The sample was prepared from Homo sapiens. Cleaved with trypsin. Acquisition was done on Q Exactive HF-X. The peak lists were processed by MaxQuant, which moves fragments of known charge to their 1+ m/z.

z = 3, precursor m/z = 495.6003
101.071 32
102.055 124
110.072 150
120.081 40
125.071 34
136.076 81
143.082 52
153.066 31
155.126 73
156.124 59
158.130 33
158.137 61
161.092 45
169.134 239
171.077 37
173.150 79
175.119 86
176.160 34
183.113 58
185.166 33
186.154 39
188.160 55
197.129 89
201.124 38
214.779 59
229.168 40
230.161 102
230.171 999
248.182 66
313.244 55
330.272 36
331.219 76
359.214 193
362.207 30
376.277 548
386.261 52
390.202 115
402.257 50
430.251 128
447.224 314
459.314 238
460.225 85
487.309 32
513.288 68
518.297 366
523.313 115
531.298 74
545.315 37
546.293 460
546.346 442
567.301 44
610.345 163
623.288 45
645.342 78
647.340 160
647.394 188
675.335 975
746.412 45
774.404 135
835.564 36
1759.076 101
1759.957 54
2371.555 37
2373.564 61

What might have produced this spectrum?
[TMT6plex]-C[Carbamidomethyl]GVEVTSM[Oxidation]K[TMT6plex], probability 99%

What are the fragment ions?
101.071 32 n/a
102.055 124 E immonium
110.072 150 n/a
120.081 40 n/a
125.071 34 n/a
136.076 81 n/a
143.082 52 n/a
153.066 31 n/a
155.126 73 n/a
156.124 59 n/a
158.130 33 n/a
158.137 61 n/a
161.092 45 n/a
169.134 239 n/a
171.077 37 n/a
173.150 79 n/a
175.119 86 n/a
176.160 34 n/a
183.113 58 n/a
185.166 33 n/a
186.154 39 n/a
188.160 55 n/a
197.129 89 n/a
201.124 38 n/a
214.779 59 n/a
229.168 40 n/a
230.161 102 n/a
230.171 999 intact tag
248.182 66 n/a
313.244 55 n/a
330.272 36 n/a
331.219 76 n/a
359.214 193 n/a
362.207 30 a1
376.277 548 y1
386.261 52 n/a
390.202 115 b1
402.257 50 n/a
430.251 128 n/a
447.224 314 b2
459.314 238 y2-CH4SO
460.225 85 n/a
487.309 32 n/a
513.288 68 n/a
518.297 366 a3
523.313 115 y2
531.298 74 n/a
545.315 37 n/a
546.293 460 b3
546.346 442 y3-CH4SO
567.301 44 n/a
610.345 163 y3
623.288 45 n/a
645.342 78 n/a
647.340 160 a4
647.394 188 y4-CH4SO
675.335 975 b4
746.412 45 a5
774.404 135 b5
835.564 36 n/a
1759.076 101 n/a
1759.957 54 n/a
2371.555 37 n/a
2373.564 61 n/a

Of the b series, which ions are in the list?
b1, b2, b3, b4 and b5.

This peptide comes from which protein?
Long-chain-fatty-acid--CoA ligase 1 (ACSL1, P33121), residues 241 to 249.